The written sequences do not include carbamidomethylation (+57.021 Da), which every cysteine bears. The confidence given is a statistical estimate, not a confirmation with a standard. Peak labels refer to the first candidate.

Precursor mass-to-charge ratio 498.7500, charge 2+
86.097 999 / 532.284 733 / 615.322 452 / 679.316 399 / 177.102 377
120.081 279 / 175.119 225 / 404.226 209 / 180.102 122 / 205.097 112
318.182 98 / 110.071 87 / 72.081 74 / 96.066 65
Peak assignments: L/I immonium (86.10); F immonium (120.08); y1 (175.12); a2 (177.10); b2 (205.10); b3 (318.18); y4 (404.23); y6 (532.28); y7-CH4SO (615.32); y7 (679.32)
Best match: GFIM(ox)GATAGR, probability 0.99
PTMs: oxidation on M4
Precursor error: -0.4 ppm
Explained intensity: 92%
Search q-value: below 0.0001

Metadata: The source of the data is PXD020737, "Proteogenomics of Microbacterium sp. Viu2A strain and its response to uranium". The sample under study is from Microbacterium sp. Digest: trypsin. Data acquired on Q Exactive HF.